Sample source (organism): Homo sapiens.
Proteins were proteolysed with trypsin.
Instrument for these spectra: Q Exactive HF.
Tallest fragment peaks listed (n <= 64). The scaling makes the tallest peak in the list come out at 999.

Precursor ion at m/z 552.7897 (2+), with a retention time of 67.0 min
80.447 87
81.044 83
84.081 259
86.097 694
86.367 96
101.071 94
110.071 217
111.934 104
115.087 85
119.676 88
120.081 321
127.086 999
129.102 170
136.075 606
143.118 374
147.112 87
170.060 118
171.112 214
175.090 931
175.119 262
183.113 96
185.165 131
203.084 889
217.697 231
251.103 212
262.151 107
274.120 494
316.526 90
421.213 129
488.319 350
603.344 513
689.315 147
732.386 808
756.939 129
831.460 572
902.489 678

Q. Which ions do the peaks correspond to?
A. y1 175.12; y2 262.15; y4 488.32; y5 603.34; y6 732.39; y7 831.46; y8 902.49; b2 203.08; b3 274.12; a2 175.09; AV-CO internal 143.12; AV internal 171.11; immonium L/I 86.10

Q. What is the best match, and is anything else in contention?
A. AMAVEDIISR
Match confidence: 99%